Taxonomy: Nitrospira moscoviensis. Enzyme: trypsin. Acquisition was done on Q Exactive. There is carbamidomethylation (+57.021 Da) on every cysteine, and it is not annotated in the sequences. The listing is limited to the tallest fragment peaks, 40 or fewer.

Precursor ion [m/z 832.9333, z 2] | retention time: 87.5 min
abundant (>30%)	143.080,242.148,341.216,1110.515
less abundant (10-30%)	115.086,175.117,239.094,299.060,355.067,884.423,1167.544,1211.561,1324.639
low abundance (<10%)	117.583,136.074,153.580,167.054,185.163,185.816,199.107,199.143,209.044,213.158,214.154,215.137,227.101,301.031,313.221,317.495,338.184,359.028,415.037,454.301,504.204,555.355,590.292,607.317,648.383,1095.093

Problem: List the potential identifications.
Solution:
* [Carbamyl]-VVVITPEYNPTAYR	highly likely, 90%

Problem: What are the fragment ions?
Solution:
mz,ion
115.086,a1
136.074,Y immonium
143.080,b1
175.117,y1
185.163,int VI-CO
199.107,int TP
199.143,int VV
213.158,int VI
214.154,a2
215.137,int IT
227.101,int PE
242.148,b2
313.221,a3
338.184,y2
341.216,b3
454.301,b4
504.204,int PEYN
590.292,y5-NH3
607.317,y5
884.423,y7
1110.515,y9
1211.561,y10
1324.639,y11

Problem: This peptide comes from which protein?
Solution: Putative Nitrite oxidoreductase, alpha subunit (NITMOv2_4033, A0A0K2GIJ5), residues 331 to 344 (not unique: other genes encoding it, 4).

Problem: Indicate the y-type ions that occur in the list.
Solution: y1, y2, y5, y7, y9, y10 and y11.